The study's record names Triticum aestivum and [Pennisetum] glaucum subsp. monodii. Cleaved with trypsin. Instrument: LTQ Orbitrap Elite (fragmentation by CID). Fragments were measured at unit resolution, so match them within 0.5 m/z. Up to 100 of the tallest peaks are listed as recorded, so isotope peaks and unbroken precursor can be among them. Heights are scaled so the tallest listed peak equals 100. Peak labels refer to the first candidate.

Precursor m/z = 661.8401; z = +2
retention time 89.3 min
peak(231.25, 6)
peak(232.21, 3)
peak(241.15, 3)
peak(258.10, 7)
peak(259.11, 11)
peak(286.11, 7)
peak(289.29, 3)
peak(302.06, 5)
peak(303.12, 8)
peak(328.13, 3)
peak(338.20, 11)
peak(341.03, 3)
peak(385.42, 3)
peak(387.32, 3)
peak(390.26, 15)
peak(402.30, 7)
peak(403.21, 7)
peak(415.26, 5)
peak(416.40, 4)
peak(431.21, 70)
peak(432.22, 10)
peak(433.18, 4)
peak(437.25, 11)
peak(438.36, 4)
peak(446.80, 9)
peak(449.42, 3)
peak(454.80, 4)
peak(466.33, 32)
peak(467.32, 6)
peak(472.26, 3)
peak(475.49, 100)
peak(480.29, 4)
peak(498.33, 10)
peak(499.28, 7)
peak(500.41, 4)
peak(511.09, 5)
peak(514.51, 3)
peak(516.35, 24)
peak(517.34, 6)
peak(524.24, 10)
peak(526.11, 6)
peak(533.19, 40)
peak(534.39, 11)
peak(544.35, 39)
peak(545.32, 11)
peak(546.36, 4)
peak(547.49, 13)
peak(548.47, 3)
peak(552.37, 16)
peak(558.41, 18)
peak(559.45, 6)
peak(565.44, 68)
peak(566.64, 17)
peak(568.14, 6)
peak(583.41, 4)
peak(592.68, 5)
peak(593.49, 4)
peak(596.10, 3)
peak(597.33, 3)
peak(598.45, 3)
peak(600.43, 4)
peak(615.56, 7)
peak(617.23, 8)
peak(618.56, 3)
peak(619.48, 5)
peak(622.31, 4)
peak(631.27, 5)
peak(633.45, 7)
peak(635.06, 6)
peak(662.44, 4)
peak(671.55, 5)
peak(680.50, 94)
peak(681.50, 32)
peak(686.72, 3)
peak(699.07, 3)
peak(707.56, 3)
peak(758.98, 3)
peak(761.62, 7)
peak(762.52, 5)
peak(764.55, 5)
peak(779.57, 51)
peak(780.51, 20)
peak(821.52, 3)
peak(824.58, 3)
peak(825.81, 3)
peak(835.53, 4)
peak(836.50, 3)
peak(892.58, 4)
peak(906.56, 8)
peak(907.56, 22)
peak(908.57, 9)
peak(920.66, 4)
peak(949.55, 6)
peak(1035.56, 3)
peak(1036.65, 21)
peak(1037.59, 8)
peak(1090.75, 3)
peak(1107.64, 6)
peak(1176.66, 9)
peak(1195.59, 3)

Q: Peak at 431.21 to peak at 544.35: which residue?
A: The difference is 113.14, which corresponds to leucine or isoleucine (L/I), residue mass 113.08.

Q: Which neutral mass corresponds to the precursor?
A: 1321.666 Da [(m/z − 1.00728) × 2].

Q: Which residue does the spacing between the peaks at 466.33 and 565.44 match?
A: Gap of 99.11 observed, consistent with residue mass 99.07 for valine (V).

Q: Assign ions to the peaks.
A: a(2) (231.25), b(2)-H2O (241.15), b(2) (259.11), y(6)^2 (390.26), b(4) (431.21), b(4)+i (432.22), y(7)^2 (446.80), y(3) (466.33), y(3)+i (467.32), y(8)^2 (475.49), a(5) (516.35), y(9)^2 (533.19), b(5) (544.35), b(5)+i (545.32), y(4)-H2O (547.49), y(4) (565.44), y(5) (680.50), y(5)+i (681.50), y(6) (779.57), y(6)+i (780.51), y(7) (892.58), y(8) (949.55), b(10) (1176.66)

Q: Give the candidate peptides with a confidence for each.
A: {"(-17.03)-QFDGIVDVYRK": 0.99}

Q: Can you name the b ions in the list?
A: b2, b4, b5 and b10.

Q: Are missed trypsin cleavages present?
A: Missed cleavage count: 1; located after R10.